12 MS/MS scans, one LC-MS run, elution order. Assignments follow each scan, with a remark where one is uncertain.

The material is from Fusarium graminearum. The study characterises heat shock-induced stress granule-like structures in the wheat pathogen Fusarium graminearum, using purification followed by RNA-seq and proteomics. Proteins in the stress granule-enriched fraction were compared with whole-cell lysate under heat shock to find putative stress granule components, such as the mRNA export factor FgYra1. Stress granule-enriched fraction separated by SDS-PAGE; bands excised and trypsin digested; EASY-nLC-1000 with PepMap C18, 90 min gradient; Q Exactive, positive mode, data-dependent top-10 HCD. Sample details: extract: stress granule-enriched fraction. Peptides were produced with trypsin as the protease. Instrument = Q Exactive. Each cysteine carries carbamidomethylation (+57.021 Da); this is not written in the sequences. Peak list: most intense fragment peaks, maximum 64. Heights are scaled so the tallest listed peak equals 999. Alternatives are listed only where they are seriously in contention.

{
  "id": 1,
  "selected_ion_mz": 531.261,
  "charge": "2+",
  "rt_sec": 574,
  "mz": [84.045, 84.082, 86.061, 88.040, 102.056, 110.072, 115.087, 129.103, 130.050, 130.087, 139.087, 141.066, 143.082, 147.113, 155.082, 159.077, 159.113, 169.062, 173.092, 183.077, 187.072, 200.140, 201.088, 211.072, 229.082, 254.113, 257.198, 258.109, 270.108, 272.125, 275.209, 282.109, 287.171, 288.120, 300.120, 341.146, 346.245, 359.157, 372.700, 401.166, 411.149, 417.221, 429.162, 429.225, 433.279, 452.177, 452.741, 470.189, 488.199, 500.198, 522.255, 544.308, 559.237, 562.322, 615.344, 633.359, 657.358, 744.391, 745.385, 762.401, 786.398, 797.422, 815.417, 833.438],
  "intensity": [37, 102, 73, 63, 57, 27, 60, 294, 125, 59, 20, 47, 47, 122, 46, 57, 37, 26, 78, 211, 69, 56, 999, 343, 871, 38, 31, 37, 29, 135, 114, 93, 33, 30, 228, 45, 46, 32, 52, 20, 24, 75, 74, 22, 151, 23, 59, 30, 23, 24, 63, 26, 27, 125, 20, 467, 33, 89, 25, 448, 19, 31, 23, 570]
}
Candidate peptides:
1. (+42.01)-DAAEAESAKK | favoured
Observed mass: 1060.507 Da
Peak identities:
* 147.113 = y1
* 275.209 = y2
* 346.245 = y3
* 433.279 = y4
* 562.322 = y5
* 633.359 = y6
* 762.401 = y7
* 833.438 = y8
* 417.221 = y8++
* 452.741 = y9++
* 229.082 = b2
* 300.120 = b3
* 429.162 = b4
* 500.198 = b5
* 129.103 = y1-H2O
* 130.087 = y1-NH3
* 257.198 = y2-H2O
* 544.308 = y5-H2O
* 615.344 = y6-H2O
* 744.391 = y7-H2O
* 372.700 = y7-H2O++
* 211.072 = b2-H2O
* 282.109 = b3-H2O
* 411.149 = b4-H2O
* 130.050 = a1
* 201.088 = a2
* 272.125 = a3
* 401.166 = a4
* 522.255 = p-H2O++
* 115.087 = AA-CO internal
* 141.066 = SA-H2O internal
* 143.082 = AA internal
* 159.077 = SA internal
* 200.140 = AK internal
* 270.108 = AES-H2O internal
* 287.171 = SAK internal
* 288.120 = AES internal
* 359.157 = AESA internal
* 84.045 = Imm-E-H2O
* 84.082 = Imm-K-NH3
* 88.040 = Imm-D
* 102.056 = Imm-E

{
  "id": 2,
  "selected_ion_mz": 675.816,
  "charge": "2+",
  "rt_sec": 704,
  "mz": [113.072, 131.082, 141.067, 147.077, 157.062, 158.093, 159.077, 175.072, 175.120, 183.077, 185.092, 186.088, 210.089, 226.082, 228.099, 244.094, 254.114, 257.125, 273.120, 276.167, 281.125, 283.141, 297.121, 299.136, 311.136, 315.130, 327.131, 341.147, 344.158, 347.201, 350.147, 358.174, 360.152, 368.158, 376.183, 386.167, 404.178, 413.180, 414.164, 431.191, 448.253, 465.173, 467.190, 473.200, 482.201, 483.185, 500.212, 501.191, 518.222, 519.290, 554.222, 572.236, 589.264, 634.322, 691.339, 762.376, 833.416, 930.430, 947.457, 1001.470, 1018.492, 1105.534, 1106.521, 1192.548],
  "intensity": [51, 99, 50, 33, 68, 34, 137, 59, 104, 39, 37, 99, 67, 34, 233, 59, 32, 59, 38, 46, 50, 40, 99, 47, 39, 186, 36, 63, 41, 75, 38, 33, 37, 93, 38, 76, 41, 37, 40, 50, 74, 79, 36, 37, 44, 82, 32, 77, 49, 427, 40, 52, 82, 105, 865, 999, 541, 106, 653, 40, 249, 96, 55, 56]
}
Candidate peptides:
1. ASSSANAAGDATATR | secure
Taxon: Gibberella zeae
Observed mass: 1349.617 Da
Peak identities:
* 175.120 = y1
* 276.167 = y2
* 347.201 = y3
* 448.253 = y4
* 519.290 = y5
* 634.322 = y6
* 691.339 = y7
* 762.376 = y8
* 833.416 = y9
* 947.457 = y10
* 1018.492 = y11
* 1105.534 = y12
* 1192.548 = y13
* 159.077 = b2
* 404.178 = b5
* 518.222 = b6
* 589.264 = b7
* 158.093 = y1-NH3
* 930.430 = y10-NH3
* 1001.470 = y11-NH3
* 141.067 = b2-H2O
* 228.099 = b3-H2O
* 315.130 = b4-H2O
* 386.167 = b5-H2O
* 500.212 = b6-H2O
* 501.191 = b6-NH3
* 572.236 = b7-NH3
* 131.082 = a2
* 376.183 = a5
* 147.077 = SS-CO internal
* 157.062 = SS-H2O internal
* 175.072 = SS internal
* 186.088 = AN internal
* 244.094 = AGD internal
* 257.125 = ANA internal
* 273.120 = SAN internal
* 344.158 = SANA internal
* 360.152 = SSAN internal

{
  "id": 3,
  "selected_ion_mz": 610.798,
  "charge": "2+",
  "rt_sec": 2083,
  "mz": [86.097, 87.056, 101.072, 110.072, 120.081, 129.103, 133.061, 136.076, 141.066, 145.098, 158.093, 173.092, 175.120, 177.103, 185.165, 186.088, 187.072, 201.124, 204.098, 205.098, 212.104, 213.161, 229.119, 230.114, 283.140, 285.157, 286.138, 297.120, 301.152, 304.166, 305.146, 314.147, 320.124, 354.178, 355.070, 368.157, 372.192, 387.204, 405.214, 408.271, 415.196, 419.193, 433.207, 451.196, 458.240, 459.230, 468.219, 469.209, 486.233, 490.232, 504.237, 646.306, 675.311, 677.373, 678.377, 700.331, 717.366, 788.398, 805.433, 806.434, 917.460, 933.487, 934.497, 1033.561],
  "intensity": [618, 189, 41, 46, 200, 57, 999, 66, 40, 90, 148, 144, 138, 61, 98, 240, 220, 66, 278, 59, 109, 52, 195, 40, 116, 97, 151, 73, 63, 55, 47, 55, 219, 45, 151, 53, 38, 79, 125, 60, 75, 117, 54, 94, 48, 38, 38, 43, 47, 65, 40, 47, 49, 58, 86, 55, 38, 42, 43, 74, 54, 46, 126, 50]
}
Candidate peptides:
1. IDGFVANAGATAN | secure
Taxon: Gibberella zeae
Observed mass: 1219.581 Da
Peak identities:
* 133.061 = y1
* 204.098 = y2
* 305.146 = y3
* 504.237 = y6
* 229.119 = b2
* 286.138 = b3
* 433.207 = b4
* 717.366 = b7
* 788.398 = b8
* 186.088 = y2-H2O
* 187.072 = y2-NH3
* 486.233 = y6-H2O
* 917.460 = y10-H2O
* 415.196 = b4-H2O
* 700.331 = b7-NH3
* 201.124 = a2
* 405.214 = a4
* 145.098 = AT-CO internal
* 173.092 = AT internal
* 177.103 = GF-CO internal
* 205.098 = GF internal
* 212.104 = GAT-H2O internal
* 230.114 = GAT internal
* 285.157 = VAN internal
* 301.152 = AGAT internal
* 304.166 = GFV internal
* 314.147 = ANAG internal
* 320.124 = DGF internal
* 419.193 = DGFV internal
* 86.097 = Imm-L/I
* 87.056 = Imm-N
* 120.081 = Imm-F

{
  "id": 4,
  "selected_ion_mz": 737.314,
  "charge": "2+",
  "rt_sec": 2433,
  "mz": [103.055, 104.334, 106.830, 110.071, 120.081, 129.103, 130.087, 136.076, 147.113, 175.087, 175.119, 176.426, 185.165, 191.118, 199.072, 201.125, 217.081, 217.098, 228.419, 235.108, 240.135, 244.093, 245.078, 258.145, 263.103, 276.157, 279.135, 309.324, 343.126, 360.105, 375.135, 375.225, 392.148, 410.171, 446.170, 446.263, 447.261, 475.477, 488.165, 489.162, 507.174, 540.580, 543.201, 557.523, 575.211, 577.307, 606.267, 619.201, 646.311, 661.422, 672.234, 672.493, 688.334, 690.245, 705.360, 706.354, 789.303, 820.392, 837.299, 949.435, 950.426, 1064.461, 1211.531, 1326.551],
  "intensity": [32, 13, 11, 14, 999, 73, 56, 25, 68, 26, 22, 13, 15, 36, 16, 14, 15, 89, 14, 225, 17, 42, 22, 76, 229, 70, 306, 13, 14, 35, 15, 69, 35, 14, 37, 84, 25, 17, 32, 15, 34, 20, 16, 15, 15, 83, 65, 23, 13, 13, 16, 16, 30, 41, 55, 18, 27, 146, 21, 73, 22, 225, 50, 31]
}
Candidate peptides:
1. FDFN(+0.98)EDQMAVEK | secure
Taxon: Gibberella zeae
Observed mass: 1472.613 Da
Peak identities:
* 147.113 = y1
* 276.157 = y2
* 375.225 = y3
* 446.263 = y4
* 577.307 = y5
* 705.360 = y6
* 820.392 = y7
* 949.435 = y8
* 1064.461 = y9
* 1211.531 = y10
* 606.267 = y10++
* 1326.551 = y11
* 263.103 = b2
* 410.171 = b3
* 129.103 = y1-H2O
* 130.087 = y1-NH3
* 258.145 = y2-H2O
* 688.334 = y6-NH3
* 235.108 = a2
* 217.081 = N(+0.98)E-CO internal
* 244.093 = DQ internal
* 245.078 = N(+0.98)E internal
* 360.105 = N(+0.98)ED internal
* 375.135 = DQM internal
* 392.148 = FN(+0.98)E internal
* 446.170 = DQMA internal
* 488.165 = N(+0.98)EDQ internal
* 507.174 = DFN(+0.98)E internal
* 120.081 = Imm-F

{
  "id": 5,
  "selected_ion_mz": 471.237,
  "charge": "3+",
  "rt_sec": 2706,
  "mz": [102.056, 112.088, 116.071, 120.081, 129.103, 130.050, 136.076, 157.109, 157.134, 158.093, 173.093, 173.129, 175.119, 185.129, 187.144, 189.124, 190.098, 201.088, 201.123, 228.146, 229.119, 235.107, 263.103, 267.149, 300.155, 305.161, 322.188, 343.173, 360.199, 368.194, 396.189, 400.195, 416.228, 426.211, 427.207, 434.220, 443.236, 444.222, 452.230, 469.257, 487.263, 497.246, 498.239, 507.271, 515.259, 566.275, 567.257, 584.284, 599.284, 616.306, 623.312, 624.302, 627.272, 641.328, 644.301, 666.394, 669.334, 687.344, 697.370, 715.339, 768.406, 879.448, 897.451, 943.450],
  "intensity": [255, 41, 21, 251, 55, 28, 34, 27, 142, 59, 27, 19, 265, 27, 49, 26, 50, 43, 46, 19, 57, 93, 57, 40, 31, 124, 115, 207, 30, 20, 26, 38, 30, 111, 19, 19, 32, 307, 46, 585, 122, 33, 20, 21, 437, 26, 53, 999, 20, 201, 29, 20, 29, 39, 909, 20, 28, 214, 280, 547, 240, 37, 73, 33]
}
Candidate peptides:
1. RADTAEAIDFFR | secure
Taxon: Gibberella zeae
Observed mass: 1410.689 Da
Peak identities:
* 175.119 = y1
* 322.188 = y2
* 469.257 = y3
* 584.284 = y4
* 697.370 = y5
* 768.406 = y6
* 897.451 = y7
* 228.146 = b2
* 343.173 = b3
* 444.222 = b4
* 515.259 = b5
* 644.301 = b6
* 715.339 = b7
* 943.450 = b9
* 157.109 = y1-H2O
* 158.093 = y1-NH3
* 305.161 = y2-NH3
* 452.230 = y3-NH3
* 566.275 = y4-H2O
* 567.257 = y4-NH3
* 426.211 = b4-H2O
* 497.246 = b5-H2O
* 627.272 = b6-NH3
* 416.228 = a4
* 487.263 = a5
* 616.306 = a6
* 687.344 = a7
* 157.134 = AI-CO internal
* 173.093 = TA internal
* 185.129 = AI internal
* 201.088 = AE internal
* 201.123 = ID-CO internal
* 229.119 = ID internal
* 235.107 = DF-CO internal
* 263.103 = DF internal
* 300.155 = AID internal
* 102.056 = Imm-E
* 112.088 = Imm-R-NH3
* 120.081 = Imm-F

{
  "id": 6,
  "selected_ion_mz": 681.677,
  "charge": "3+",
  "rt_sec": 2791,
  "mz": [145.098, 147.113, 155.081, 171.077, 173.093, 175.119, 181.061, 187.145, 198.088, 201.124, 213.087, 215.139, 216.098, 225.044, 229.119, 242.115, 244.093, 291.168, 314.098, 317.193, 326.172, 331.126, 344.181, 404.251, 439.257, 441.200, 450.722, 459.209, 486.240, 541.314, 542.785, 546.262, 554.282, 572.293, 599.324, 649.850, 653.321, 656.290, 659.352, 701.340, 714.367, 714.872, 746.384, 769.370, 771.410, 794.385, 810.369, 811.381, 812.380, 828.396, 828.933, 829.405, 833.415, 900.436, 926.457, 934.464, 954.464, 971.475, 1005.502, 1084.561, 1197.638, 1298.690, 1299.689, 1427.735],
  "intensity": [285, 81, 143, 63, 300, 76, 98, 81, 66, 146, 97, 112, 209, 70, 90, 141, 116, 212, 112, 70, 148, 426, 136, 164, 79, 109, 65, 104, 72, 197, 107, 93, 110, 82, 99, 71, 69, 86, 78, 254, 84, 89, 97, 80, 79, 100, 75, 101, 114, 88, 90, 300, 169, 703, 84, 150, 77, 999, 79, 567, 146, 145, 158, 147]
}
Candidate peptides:
1. ATSQDIETLLAAQCHLGSK | secure
Taxon: Gibberella zeae
Observed mass: 2042.009 Da
Peak identities:
* 147.113 = y1
* 291.168 = y3
* 404.251 = y4
* 541.314 = y5
* 701.340 = y6
* 829.405 = y7
* 900.436 = y8
* 450.722 = y8++
* 971.475 = y9
* 486.240 = y9++
* 1084.561 = y10
* 542.785 = y10++
* 1197.638 = y11
* 599.324 = y11++
* 1298.690 = y12
* 649.850 = y12++
* 1427.735 = y13
* 714.367 = y13++
* 173.093 = b2
* 811.381 = y7-H2O
* 812.380 = y7-NH3
* 155.081 = b2-H2O
* 242.115 = b3-H2O
* 145.098 = a2
* 187.145 = TL-CO internal
* 198.088 = SQ-H2O internal
* 201.124 = DI-CO internal
* 215.139 = TL internal
* 216.098 = SQ internal
* 229.119 = DI internal
* 244.093 = QD internal
* 326.172 = IET-H2O internal
* 331.126 = SQD internal
* 344.181 = IET internal
* 459.209 = DIET internal
* 714.872 = y13++ 13C
* 1299.689 = y12 13C

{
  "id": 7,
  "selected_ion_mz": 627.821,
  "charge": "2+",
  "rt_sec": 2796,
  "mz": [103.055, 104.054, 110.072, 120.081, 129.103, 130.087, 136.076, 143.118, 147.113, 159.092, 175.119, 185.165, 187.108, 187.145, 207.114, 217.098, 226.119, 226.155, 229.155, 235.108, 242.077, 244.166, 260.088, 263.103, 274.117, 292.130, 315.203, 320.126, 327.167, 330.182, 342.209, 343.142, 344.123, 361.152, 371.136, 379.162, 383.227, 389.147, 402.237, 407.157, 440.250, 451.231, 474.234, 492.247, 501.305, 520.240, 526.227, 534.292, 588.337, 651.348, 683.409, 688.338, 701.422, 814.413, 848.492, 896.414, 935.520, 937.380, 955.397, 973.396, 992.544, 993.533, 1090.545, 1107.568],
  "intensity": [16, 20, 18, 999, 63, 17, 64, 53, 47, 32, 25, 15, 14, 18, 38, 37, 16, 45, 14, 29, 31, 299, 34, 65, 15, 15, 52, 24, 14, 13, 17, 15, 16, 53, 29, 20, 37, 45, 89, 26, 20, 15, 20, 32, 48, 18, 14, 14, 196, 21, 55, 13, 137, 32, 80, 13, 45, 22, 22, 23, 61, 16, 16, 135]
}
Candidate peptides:
1. FN(+0.98)GSFLSVSAPK | secure
Taxon: Gibberella zeae
Observed mass: 1253.627 Da
Peak identities:
* 147.113 = y1
* 244.166 = y2
* 315.203 = y3
* 402.237 = y4
* 501.305 = y5
* 588.337 = y6
* 701.422 = y7
* 848.492 = y8
* 935.520 = y9
* 992.544 = y10
* 1107.568 = y11
* 263.103 = b2
* 320.126 = b3
* 407.157 = b4
* 129.103 = y1-H2O
* 130.087 = y1-NH3
* 226.155 = y2-H2O
* 683.409 = y7-H2O
* 342.209 = y7-H2O++
* 1090.545 = y11-NH3
* 389.147 = b4-H2O
* 235.108 = a2
* 292.130 = a3
* 379.162 = a4
* 187.108 = SV internal
* 242.077 = N(+0.98)GS-H2O internal
* 260.088 = N(+0.98)GS internal
* 120.081 = Imm-F

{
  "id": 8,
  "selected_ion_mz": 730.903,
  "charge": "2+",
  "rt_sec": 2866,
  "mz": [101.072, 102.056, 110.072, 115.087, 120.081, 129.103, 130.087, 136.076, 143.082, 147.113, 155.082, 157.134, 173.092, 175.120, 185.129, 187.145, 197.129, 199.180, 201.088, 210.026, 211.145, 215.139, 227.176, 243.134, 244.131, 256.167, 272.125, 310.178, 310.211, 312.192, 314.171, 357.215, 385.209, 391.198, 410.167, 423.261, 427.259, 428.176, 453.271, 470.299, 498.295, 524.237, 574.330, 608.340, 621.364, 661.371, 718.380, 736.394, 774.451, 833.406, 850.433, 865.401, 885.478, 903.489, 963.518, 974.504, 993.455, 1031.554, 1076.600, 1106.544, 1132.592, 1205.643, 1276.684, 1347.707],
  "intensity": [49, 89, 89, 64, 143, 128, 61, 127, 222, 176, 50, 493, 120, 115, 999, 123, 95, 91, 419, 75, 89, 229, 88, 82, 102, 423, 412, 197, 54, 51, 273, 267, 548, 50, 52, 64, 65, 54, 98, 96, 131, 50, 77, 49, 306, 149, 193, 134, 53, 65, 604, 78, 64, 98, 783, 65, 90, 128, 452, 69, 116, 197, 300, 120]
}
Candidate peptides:
1. IAAEILNS(+27.99)PTLYK | probable
Taxon: Gibberella zeae
Observed mass: 1459.791 Da
Peak identities:
* 147.113 = y1
* 310.178 = y2
* 423.261 = y3
* 621.364 = y5
* 736.394 = y6
* 850.433 = y7
* 963.518 = y8
* 1076.600 = y9
* 1205.643 = y10
* 1276.684 = y11
* 1347.707 = y12
* 185.129 = b2
* 256.167 = b3
* 385.209 = b4
* 498.295 = b5
* 129.103 = y1-H2O
* 130.087 = y1-NH3
* 718.380 = y6-H2O
* 833.406 = y7-NH3
* 157.134 = a2
* 357.215 = a4
* 470.299 = a5
* 115.087 = AA-CO internal
* 143.082 = AA internal
* 173.092 = AE-CO internal
* 187.145 = TL-CO internal
* 197.129 = TL-H2O internal
* 199.180 = IL-CO internal
* 201.088 = AE internal
* 215.139 = TL internal
* 227.176 = IL internal
* 243.134 = EI internal
* 272.125 = AAE internal
* 312.192 = PTL internal
* 314.171 = AEI internal
* 427.259 = AEIL internal
* 428.176 = NS(+27.99)PT internal
* 102.056 = Imm-E
* 136.076 = Imm-Y

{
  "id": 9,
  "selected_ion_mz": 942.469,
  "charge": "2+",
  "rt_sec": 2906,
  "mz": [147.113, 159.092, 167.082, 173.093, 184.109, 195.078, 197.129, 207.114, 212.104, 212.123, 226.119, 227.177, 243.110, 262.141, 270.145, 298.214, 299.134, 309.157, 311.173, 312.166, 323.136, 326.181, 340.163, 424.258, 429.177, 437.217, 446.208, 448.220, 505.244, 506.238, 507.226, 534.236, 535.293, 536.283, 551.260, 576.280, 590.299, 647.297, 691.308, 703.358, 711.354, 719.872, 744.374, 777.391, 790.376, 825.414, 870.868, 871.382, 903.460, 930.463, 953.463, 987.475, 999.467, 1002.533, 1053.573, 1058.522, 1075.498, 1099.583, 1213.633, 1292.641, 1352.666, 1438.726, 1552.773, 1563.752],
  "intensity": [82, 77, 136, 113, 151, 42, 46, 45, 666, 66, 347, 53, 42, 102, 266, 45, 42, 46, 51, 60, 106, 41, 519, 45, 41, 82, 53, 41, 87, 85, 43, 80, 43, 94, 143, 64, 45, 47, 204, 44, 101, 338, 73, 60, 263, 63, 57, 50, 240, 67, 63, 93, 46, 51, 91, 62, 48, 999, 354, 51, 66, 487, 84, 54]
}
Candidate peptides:
1. FSPNPQNPVIVS(+27.99)AGWDK | probable
Taxon: Gibberella zeae
Observed mass: 1882.923 Da
Peak identities:
* 147.113 = y1
* 262.141 = y2
* 448.220 = y3
* 505.244 = y4
* 576.280 = y5
* 691.308 = y6
* 790.376 = y7
* 903.460 = y8
* 1002.533 = y9
* 1099.583 = y10
* 1213.633 = y11
* 1438.726 = y13
* 719.872 = y13++
* 1552.773 = y14
* 825.414 = y15++
* 446.208 = b4
* 711.354 = y13-NH3++
* 429.177 = b4-NH3
* 207.114 = a2
* 184.109 = PN-CO internal
* 197.129 = PV internal
* 212.104 = PN internal
* 226.119 = PQ internal
* 243.110 = QN internal
* 299.134 = SPN internal
* 309.157 = PNP internal
* 311.173 = NPV internal
* 340.163 = NPQ internal
* 424.258 = NPVI internal
* 437.217 = PNPQ internal
* 536.283 = PQNPV internal
* 551.260 = PNPQN internal
* 159.092 = Imm-W

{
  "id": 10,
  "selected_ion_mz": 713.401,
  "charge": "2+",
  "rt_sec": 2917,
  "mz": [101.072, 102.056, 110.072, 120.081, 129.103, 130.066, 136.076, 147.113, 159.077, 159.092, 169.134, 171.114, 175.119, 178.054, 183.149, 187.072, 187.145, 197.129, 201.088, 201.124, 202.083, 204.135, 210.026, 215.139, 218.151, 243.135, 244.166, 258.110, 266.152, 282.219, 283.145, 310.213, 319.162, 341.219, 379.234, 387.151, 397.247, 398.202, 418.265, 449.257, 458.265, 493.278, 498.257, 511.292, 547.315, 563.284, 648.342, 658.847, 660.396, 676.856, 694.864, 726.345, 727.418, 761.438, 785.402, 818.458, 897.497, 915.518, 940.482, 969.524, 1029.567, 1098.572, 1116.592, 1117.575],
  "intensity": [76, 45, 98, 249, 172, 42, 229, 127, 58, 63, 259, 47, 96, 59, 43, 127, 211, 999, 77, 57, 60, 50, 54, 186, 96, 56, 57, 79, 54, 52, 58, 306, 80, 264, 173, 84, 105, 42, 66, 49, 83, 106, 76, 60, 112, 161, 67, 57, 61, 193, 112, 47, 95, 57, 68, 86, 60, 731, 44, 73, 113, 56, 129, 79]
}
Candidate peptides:
1. (+26.02)-LGLSNPGTIESLAK | probable
Taxon: Gibberella zeae
Observed mass: 1424.787 Da
Peak identities:
* 147.113 = y1
* 218.151 = y2
* 418.265 = y4
* 547.315 = y5
* 660.396 = y6
* 761.438 = y7
* 818.458 = y8
* 915.518 = y9
* 458.265 = y9++
* 1029.567 = y10
* 1116.592 = y11
* 197.129 = b2
* 310.213 = b3
* 397.247 = b4
* 511.292 = b5
* 129.103 = y1-H2O
* 201.124 = y2-NH3
* 897.497 = y9-H2O
* 449.257 = y9-H2O++
* 1098.572 = y11-H2O
* 379.234 = b4-H2O
* 493.278 = b5-H2O
* 648.342 = b7-NH3
* 169.134 = a2
* 282.219 = a3
* 159.077 = GT internal
* 171.114 = GL internal
* 187.145 = TI-CO internal
* 202.083 = SN internal
* 215.139 = TI internal
* 243.135 = IE internal
* 498.257 = PGTIE internal
* 102.056 = Imm-E

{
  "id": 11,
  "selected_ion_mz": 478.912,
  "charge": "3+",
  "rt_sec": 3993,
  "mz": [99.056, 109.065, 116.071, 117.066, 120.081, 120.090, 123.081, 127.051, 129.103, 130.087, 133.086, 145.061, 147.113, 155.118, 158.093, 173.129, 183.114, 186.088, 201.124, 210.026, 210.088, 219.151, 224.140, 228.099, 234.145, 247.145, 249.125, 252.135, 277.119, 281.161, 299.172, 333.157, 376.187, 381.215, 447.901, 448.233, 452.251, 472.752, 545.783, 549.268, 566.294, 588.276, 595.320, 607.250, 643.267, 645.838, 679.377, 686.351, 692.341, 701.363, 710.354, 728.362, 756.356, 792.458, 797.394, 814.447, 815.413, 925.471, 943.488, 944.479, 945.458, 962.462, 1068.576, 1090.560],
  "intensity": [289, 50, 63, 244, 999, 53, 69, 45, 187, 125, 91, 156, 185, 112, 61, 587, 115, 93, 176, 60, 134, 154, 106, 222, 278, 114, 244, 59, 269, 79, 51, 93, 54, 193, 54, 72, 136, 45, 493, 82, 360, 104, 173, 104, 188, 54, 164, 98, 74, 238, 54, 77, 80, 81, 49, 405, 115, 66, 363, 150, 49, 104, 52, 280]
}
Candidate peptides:
1. GSTVFEIINAFSK with a sodium ion in place of a proton (+21.982 Da); the site is not settled | probable
Taxon: Gibberella zeae
Observed mass: 1433.714 Da
Peak identities:
* 147.113 = y1
* 234.145 = y2
* 381.215 = y3
* 452.251 = y4
* 566.294 = y5
* 679.377 = y6
* 792.458 = y7
* 943.488 = y8
* 1090.560 = y9
* 545.783 = y9++
* 595.320 = y10++
* 645.838 = y11++
* 145.061 = b2
* 643.267 = b6
* 756.356 = b7
* 129.103 = y1-H2O
* 130.087 = y1-NH3
* 549.268 = y5-NH3
* 925.471 = y8-H2O
* 127.051 = b2-H2O
* 228.099 = b3-H2O
* 117.066 = a2
* 728.362 = a7
* 158.093 = NA-CO internal
* 173.129 = TV-CO internal
* 183.114 = TV-H2O internal
* 186.088 = NA internal
* 201.124 = TV internal
* 219.151 = VF-CO internal
* 247.145 = VF internal
* 299.172 = INA internal
* 333.157 = NAF internal
* 120.081 = Imm-F

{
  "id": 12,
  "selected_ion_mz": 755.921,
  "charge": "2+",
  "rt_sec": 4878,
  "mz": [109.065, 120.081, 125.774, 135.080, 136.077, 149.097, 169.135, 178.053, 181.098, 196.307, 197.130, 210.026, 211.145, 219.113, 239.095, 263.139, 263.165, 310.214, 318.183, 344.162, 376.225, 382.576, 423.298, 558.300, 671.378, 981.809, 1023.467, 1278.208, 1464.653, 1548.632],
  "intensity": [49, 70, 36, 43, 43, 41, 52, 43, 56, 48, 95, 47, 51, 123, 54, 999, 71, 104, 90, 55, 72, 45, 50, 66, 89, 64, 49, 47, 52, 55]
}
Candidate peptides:
1. FAVFPTYPVILPF | favoured
Observed mass: 1509.827 Da
Peak identities:
* 263.139 = y2
* 376.225 = y3
* 219.113 = b2
* 318.183 = b3
* 169.135 = PV-CO internal
* 197.130 = PV internal
* 211.145 = LP internal
* 310.214 = PVI internal
* 423.298 = PVIL internal
* 671.378 = PTYPVI internal
* 120.081 = Imm-F
* 136.077 = Imm-Y